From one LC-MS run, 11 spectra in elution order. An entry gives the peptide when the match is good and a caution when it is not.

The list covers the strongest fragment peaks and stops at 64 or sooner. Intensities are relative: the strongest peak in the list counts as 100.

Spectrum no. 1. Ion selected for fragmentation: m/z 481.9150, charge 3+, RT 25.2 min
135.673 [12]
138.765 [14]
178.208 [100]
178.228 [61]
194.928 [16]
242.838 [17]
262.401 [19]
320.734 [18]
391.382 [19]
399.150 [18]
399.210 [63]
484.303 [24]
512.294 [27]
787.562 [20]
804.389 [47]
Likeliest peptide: RQNLQEEK(+114.04)ER 90%
Assigned peaks: b3 399.210, a4 484.303, b4 512.294, y5 804.389

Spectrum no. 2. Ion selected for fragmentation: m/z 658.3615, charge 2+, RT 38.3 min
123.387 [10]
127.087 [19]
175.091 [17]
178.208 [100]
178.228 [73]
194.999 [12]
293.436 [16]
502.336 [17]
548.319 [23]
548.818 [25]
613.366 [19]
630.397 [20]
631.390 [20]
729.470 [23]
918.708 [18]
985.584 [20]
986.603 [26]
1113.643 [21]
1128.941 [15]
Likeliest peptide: AMQQQVQK(+114.04)LK 75%; alternatively AMQQQVQKLK(+114.04) 20%
Positional isomers that this scan does not fully resolve.
Assigned peaks, taking the likeliest candidate: a2 175.091, y3 502.336, y4-17 613.366, y4 630.397, y5 729.470, y7 985.584, y8 1113.643

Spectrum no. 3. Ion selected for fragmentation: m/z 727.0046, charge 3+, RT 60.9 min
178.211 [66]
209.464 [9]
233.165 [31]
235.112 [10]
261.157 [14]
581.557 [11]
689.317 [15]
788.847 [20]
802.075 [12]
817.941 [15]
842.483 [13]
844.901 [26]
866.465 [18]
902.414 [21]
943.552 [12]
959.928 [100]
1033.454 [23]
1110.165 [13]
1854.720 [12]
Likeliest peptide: LFDDLK(+114.04)C(+57.02)DAERENFHR 90%
Assigned peaks: a2 233.165, b2 261.157, y12^2 844.901, y13^2 902.414, y14^2 959.928, y15^2 1033.454

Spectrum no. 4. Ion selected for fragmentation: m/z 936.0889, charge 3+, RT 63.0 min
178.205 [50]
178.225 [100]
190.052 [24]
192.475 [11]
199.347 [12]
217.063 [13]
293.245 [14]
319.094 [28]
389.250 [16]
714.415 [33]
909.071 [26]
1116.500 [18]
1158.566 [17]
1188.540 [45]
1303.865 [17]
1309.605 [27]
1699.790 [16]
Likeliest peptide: (+42.01)-M(+15.99)ELGSC(+57.02)LEGGREAAEEEGEPEVK(+114.04)K 60%
Assigned peaks: b1 190.052, b2 319.094, y2 389.250, y5 714.415, y9 1158.566

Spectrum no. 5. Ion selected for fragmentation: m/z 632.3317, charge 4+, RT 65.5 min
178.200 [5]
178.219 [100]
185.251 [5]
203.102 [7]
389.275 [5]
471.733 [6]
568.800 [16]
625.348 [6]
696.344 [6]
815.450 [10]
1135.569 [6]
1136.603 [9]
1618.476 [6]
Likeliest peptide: K(+114.04)GFSC(+57.02)VKNELLPSHPLELSEK 40%; alternatively KGFSC(+57.02)VK(+114.04)NELLPSHPLELSEK 20%
Positional isomers that this scan does not fully resolve.
Assigned peaks, taking the likeliest candidate: y10^2 568.800, y11^2 625.348, y7 815.450, y10 1136.603

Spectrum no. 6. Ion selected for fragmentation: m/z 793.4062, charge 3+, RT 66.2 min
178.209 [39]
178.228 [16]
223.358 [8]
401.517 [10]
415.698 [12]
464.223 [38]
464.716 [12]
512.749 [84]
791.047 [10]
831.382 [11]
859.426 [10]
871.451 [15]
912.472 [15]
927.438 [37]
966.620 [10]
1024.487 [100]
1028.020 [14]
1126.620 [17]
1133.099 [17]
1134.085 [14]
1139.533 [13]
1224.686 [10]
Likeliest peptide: IQK(+114.04)ELADITLDPPPNC(+57.02)SAGPK 90%
Assigned peaks: y8^2 415.698, y9^2 464.223, y10^2 512.749, b15-18^2 871.451, b7 912.472, y9 927.438, y10 1024.487, b9 1126.620, y11 1139.533

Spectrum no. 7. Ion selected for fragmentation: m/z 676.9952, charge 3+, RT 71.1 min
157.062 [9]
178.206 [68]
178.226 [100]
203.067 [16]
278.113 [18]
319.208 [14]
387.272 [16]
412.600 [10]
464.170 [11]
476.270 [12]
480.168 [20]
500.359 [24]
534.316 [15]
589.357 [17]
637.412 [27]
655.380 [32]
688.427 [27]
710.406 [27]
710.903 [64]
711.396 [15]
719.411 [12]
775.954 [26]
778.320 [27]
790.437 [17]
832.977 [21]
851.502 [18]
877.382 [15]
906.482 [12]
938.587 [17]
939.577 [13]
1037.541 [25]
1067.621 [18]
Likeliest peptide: GQK(+114.04)C(+57.02)EFQDAYVLLSEK 90%
Assigned peaks: y4 476.270, y5 589.357, y6 688.427, y7 851.502, y9 1037.541

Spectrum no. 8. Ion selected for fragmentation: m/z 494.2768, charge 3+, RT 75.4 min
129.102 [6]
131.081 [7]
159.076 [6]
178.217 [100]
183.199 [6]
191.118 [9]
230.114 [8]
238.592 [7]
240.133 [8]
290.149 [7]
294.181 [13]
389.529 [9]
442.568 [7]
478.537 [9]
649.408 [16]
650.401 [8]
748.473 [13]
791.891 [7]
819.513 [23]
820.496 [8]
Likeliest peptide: EGVSAAFAVK(+114.04)LFK 90%
Assigned peaks: y1-18 129.102, a2 159.076, internal SAA 230.114, internal AAF 290.149, y2 294.181, y4 649.408, y5 748.473, y6 819.513

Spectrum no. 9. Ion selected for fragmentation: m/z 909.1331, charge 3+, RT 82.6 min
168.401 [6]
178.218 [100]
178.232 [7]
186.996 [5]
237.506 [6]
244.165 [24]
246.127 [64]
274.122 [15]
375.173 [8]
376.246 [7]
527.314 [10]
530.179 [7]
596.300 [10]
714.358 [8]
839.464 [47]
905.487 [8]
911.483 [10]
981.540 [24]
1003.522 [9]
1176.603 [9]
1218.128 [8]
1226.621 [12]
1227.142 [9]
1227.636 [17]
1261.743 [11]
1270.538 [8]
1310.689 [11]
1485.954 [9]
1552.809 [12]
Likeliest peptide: C(+57.02)ITDTLQELVNQSK(+114.04)AAPQSPSVPK 90%
Assigned peaks: y2 244.165, a2 246.127, b2 274.122, b3 375.173, y5 527.314, internal PQSPSV 596.300, y8 839.464, y10 981.540, y22-17^2 1218.128, y22^2 1226.621, y12 1310.689, y14 1552.809

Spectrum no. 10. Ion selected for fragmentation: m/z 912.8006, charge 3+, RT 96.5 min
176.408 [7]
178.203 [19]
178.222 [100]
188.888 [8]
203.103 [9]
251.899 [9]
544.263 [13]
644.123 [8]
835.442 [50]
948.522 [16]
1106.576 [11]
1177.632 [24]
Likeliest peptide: TEEAIIYSYGFATIASAIPAYSK(+114.04)R 60%
Assigned peaks: a2 203.103, b5 544.263, y6 835.442, y7 948.522, y10 1177.632

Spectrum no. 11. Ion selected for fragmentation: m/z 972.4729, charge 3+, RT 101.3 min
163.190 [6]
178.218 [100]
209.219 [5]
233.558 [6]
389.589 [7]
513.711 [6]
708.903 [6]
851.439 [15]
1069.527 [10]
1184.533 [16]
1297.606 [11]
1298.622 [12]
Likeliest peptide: GEIK(+114.04)LC(+57.02)DFGVSGQLIDSMANSFVGTR 60%
Assigned peaks: y8 851.439, y10 1069.527, y11 1184.533, y12 1297.606

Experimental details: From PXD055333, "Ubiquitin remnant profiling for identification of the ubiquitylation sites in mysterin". The sample comes from Homo sapiens. Proteolysis was carried out with trypsin. Instrument and fragmentation method: Orbitrap Fusion Lumos, HCD.